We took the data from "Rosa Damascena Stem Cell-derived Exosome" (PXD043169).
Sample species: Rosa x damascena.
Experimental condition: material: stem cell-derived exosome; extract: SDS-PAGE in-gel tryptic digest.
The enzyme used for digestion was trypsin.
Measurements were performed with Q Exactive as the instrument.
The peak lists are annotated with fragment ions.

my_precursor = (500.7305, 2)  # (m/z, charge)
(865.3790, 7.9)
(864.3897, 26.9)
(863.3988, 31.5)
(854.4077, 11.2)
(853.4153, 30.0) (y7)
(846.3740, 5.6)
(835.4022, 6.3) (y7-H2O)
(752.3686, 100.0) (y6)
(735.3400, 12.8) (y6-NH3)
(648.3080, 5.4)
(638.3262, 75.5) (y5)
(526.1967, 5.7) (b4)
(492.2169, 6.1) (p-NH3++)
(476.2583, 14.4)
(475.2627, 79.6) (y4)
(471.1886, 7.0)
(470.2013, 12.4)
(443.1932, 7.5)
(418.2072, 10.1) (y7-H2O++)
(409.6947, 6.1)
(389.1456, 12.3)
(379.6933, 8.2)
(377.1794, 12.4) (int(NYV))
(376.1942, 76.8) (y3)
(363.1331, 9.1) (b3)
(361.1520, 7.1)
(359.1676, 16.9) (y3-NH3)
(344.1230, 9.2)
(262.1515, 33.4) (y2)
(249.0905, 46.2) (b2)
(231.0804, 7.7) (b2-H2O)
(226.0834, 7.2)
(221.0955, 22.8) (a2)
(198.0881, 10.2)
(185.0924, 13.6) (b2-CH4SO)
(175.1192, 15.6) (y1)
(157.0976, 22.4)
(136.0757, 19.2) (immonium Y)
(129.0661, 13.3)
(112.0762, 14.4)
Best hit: M[+15.9949]TNYVNSR - secure, 99%
Mods: oxidation on M1
Elemental formula: C40H65N13O15S
Precursor mass error: +2.1 ppm
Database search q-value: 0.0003
Precursor neutral mass: 999.446 Da
Order taken from the database: none